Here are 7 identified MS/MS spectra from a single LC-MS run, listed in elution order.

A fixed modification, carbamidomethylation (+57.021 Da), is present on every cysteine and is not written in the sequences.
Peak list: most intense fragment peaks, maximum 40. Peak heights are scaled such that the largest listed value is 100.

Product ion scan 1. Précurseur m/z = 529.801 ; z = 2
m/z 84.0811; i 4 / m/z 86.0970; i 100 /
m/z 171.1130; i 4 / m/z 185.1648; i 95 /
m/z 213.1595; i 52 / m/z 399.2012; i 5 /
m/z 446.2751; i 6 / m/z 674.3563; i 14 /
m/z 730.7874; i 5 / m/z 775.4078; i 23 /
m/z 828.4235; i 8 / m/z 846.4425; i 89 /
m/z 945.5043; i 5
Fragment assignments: 446.2751 = y3 | 674.3563 = y5 | 775.4078 = y6 | 846.4425 = y7 | 945.5043 = y8 | 213.1595 = b2 | 828.4235 = y7-H2O | 185.1648 = a2 | 171.1130 = VA internal | 84.0811 = imm(K-NH3) | 86.0970 = imm(L/I)
Assignment: IVATNNK(+114.04)GK (0.95) / IVATNNKGK(+114.04) (0.05)
Explained intensity: 98%
Cleavages seen: 5 of 8
Protein: Thioredoxin reductase 1, cytoplasmic (Txnrd1, Q9JMH6)
Location: 254-262

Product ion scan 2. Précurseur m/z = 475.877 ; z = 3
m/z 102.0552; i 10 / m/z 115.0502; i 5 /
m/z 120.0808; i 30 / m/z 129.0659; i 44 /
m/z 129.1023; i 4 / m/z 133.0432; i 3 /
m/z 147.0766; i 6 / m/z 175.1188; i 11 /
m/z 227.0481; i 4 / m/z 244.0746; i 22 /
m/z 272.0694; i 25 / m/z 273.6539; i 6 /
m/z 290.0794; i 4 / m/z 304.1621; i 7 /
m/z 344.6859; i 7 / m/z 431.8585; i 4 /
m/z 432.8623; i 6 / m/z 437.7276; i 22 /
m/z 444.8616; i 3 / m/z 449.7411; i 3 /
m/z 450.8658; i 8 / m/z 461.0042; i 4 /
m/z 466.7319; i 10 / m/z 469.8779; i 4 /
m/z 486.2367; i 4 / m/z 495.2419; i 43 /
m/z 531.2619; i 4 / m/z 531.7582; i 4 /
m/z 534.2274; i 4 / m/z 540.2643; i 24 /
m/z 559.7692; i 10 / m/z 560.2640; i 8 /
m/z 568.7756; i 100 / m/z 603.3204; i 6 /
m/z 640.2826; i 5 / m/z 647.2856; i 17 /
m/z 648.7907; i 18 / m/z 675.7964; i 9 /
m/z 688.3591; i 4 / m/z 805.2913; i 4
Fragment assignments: 175.1188 = y1 | 304.1621 = y2 | 273.6539 = y3²⁺ | 603.3204 = y4 | 437.7276 = y6²⁺ | 495.2419 = y7²⁺ | 568.7756 = y8²⁺ | 648.7907 = y9²⁺ | 432.8623 = y9³⁺ | 290.0794 = b2 | 486.2367 = y7-H2O²⁺ | 559.7692 = y8-H2O²⁺ | 560.2640 = y8-NH3²⁺ | 640.2826 = y9-NH3²⁺ | 272.0694 = b2-H2O | 805.2913 = b6-H2O | 102.0552 = a1 | 469.8779 = precursor-H2O³⁺ | 534.2274 = FDRD internal | 120.0808 = imm(F) | 133.0432 = imm(C(cam))
Assignment: ECFDRDGK(+114.04)ER (0.99)
Explained intensity: 64%
Cleavages seen: 8 of 9
Protein: Major vault protein (Mvp, Q9EQK5)
Location: 181-190

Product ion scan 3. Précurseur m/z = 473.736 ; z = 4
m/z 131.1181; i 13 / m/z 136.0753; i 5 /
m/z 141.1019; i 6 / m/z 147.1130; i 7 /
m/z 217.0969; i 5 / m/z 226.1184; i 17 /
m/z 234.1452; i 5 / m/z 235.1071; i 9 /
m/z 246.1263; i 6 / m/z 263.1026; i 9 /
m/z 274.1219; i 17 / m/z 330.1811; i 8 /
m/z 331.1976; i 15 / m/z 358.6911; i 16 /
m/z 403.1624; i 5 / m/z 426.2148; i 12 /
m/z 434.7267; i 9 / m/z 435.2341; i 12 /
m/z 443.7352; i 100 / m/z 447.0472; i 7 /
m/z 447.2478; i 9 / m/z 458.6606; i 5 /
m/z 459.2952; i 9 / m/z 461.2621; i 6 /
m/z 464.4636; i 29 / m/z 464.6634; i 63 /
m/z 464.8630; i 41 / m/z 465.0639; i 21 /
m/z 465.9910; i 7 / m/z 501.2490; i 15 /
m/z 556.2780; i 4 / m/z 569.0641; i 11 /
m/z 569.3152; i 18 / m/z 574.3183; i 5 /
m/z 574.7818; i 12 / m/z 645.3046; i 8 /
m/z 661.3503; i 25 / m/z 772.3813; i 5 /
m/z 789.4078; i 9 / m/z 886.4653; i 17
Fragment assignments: 147.1130 = y1 | 234.1452 = y2 | 331.1976 = y3 | 459.2952 = y4 | 574.3183 = y5 | 661.3503 = y6 | 789.4078 = y7 | 886.4653 = y8 | 443.7352 = y8²⁺ | 501.2490 = y9²⁺ | 574.7818 = y10²⁺ | 274.1219 = b2 | 403.1624 = b3 | 645.3046 = b4 | 772.3813 = y7-NH3 | 434.7267 = y8-H2O²⁺ | 246.1263 = a2 | 226.1184 = PQ internal | 235.1071 = FD-CO internal | 263.1026 = FD internal
Assignment: LCEK(+114.04)VFDPQSDKPSK (0.99)
Explained intensity: 50%
Cleavages seen: 13 of 14
Protein: Actin-related protein 2/3 complex subunit 3 (Arpc3, Q9JM76)
Location: 144-158

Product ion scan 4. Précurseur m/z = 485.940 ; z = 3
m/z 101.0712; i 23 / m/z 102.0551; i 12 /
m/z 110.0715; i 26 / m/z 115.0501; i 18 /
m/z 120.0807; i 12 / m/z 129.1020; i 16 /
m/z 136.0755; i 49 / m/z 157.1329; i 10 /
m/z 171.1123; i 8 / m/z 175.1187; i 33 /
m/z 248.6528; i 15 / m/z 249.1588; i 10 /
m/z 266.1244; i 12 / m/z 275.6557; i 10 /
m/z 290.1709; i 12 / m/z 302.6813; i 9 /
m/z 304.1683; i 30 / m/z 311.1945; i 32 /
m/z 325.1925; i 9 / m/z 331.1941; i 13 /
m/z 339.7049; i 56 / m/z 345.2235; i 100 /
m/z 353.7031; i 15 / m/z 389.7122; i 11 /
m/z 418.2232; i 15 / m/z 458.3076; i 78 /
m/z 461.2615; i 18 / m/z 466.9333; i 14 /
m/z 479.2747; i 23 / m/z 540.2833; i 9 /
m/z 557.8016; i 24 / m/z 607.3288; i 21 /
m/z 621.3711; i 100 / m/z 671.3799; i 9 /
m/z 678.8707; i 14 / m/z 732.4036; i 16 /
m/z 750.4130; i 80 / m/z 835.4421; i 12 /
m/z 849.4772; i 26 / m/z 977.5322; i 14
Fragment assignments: 175.1187 = y1 | 345.2235 = y3 | 458.3076 = y4 | 621.3711 = y5 | 750.4130 = y6 | 849.4772 = y7 | 977.5322 = y8 | 557.8016 = y9²⁺ | 678.8707 = y10²⁺ | 479.2747 = b3 | 607.3288 = b4 | 304.1683 = b4²⁺ | 353.7031 = b5²⁺ | 835.4421 = b6 | 418.2232 = b6²⁺ | 732.4036 = y6-H2O | 461.2615 = b3-H2O | 171.1123 = LG internal | 266.1244 = HQ internal | 101.0712 = imm(Q) | 102.0551 = imm(E) | 110.0715 = imm(H) | 136.0755 = imm(Y)
Assignment: VK(+114.04)HQVEYLGLR (0.99)
Explained intensity: 74%
Cleavages seen: 9 of 10
Protein: Unconventional myosin-If (Myo1f, P70248)
Location: 601-611

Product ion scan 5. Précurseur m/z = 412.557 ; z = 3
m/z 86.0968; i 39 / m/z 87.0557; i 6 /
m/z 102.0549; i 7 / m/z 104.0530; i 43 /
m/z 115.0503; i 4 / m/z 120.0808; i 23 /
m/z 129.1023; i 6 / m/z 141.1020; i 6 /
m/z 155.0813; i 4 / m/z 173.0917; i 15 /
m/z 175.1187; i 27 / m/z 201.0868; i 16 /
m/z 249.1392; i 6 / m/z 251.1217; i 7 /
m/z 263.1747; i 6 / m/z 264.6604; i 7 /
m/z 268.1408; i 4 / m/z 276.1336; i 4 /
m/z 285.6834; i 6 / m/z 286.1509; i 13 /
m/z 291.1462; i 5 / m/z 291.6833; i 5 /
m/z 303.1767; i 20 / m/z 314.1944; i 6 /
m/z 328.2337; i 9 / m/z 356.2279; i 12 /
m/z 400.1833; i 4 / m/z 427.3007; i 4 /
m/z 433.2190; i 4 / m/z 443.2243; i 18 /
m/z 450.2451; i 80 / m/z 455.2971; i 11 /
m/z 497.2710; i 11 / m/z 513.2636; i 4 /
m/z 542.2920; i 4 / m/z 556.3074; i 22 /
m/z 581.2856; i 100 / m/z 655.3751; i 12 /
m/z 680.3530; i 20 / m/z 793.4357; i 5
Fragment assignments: 175.1187 = y1 | 303.1767 = y2 | 450.2451 = y3 | 581.2856 = y4 | 291.1462 = y4²⁺ | 680.3530 = y5 | 793.4357 = y6 | 201.0868 = b2 | 443.2243 = b3 | 556.3074 = b4 | 655.3751 = b5 | 286.1509 = y2-NH3 | 433.2190 = y3-NH3 | 173.0917 = a2 | 276.1336 = FQ internal | 328.2337 = K(+114.04)L-CO internal | 356.2279 = K(+114.04)L internal | 455.2971 = K(+114.04)LV internal | 86.0968 = imm(L/I) | 102.0549 = imm(E) | 104.0530 = imm(M) | 120.0808 = imm(F)
Assignment: AEK(+114.04)LVMFQR (0.99)
Explained intensity: 84%
Cleavages seen: 7 of 8

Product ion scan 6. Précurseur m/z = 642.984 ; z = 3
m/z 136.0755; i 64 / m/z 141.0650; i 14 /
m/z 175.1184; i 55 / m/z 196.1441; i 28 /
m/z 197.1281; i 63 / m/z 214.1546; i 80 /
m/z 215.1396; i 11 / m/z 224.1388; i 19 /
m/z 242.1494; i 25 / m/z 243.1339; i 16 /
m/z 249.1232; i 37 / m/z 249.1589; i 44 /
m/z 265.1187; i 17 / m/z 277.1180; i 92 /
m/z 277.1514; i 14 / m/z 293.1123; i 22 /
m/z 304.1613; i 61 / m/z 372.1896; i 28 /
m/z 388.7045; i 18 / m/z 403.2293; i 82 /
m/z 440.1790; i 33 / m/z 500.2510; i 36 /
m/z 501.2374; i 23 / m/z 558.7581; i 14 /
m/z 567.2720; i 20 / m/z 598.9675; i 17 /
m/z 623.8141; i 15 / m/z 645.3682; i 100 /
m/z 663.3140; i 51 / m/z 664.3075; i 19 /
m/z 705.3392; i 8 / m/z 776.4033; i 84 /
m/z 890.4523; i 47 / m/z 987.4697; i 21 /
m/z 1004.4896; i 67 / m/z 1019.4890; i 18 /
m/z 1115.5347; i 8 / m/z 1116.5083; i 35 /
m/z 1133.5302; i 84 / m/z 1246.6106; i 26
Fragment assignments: 175.1184 = y1 | 304.1613 = y2 | 403.2293 = y3 | 645.3682 = y4 | 776.4033 = y5 | 388.7045 = y5²⁺ | 890.4523 = y6 | 1004.4896 = y7 | 1133.5302 = y8 | 567.2720 = y8²⁺ | 1246.6106 = y9 | 623.8141 = y9²⁺ | 705.3392 = y10²⁺ | 242.1494 = b2 | 987.4697 = y7-NH3 | 1115.5347 = y8-H2O | 1116.5083 = y8-NH3 | 558.7581 = y8-NH3²⁺ | 224.1388 = b2-H2O | 372.1896 = b3-NH3 | 500.2510 = b4-H2O | 501.2374 = b4-NH3 | 663.3140 = b5-H2O | 664.3075 = b5-NH3 | 1019.4890 = b8-H2O | 214.1546 = a2 | 215.1396 = LE-CO internal | 243.1339 = LE internal | 249.1232 = FE-CO internal | 249.1589 = YL-CO internal | 265.1187 = EY-CO internal | 277.1180 = FE internal | 277.1514 = YL internal | 293.1123 = EY internal | 440.1790 = FEY internal | 136.0755 = imm(Y)
Assignment: QLFEYLENNMK(+114.04)VER (0.99)
Explained intensity: 92%
Cleavages seen: 11 of 13
Protein: Protein mono-ADP-ribosyltransferase PARP14 (Parp14, Q2EMV9)
Location: 658-671

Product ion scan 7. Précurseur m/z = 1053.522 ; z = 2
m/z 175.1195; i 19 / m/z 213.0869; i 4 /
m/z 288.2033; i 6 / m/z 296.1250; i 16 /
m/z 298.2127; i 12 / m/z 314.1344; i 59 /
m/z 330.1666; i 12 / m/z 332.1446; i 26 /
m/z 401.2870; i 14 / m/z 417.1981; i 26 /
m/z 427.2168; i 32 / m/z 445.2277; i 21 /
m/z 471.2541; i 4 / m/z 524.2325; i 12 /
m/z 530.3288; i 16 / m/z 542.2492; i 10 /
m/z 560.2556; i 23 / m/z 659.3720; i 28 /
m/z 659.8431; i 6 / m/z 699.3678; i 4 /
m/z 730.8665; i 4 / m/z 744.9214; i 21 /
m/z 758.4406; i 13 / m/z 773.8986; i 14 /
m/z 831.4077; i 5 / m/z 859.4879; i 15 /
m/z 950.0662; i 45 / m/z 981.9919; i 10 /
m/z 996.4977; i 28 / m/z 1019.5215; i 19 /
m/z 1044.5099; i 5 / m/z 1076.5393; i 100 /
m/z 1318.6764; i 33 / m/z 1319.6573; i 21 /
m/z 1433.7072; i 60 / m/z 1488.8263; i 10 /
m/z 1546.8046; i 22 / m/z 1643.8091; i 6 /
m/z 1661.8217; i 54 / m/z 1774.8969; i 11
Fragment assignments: 175.1195 = y1 | 288.2033 = y2 | 401.2870 = y3 | 530.3288 = y4 | 659.3720 = y5 | 758.4406 = y6 | 859.4879 = y7 | 1019.5215 = y8 | 1076.5393 = y9 | 1318.6764 = y10 | 659.8431 = y10²⁺ | 1433.7072 = y11 | 773.8986 = y12²⁺ | 1661.8217 = y13 | 831.4077 = y13²⁺ | 1774.8969 = y14 | 981.9919 = y16²⁺ | 332.1446 = b3 | 445.2277 = b4 | 560.2556 = b5 | 1643.8091 = y13-H2O | 213.0869 = b2-H2O | 314.1344 = b3-H2O | 427.2168 = b4-H2O | 542.2492 = b5-H2O | 1044.5099 = precursor-H2O²⁺ | 330.1666 = TLD internal | 417.1981 = STLD internal | 471.2541 = LDK(+114.04) internal
Assignment: (+42.01)-TSTLDLDK(+114.04)GCTVEELLR (0.99)
Explained intensity: 77%
Cleavages seen: 15 of 16
Protein: RAS guanyl-releasing protein 2 (Rasgrp2, Q9QUG9)
Location: 2-18

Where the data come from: Biological source: Mus musculus. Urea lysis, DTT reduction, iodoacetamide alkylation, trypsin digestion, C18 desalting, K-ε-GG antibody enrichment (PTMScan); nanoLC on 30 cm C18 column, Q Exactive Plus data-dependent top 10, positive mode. The sample: material: macrophages; treatment: lipopolysaccharide; extract: K-ε-GG ubiquitin remnant peptide enrichment. Proteolysis: trypsin. Fragmentation mode: HCD.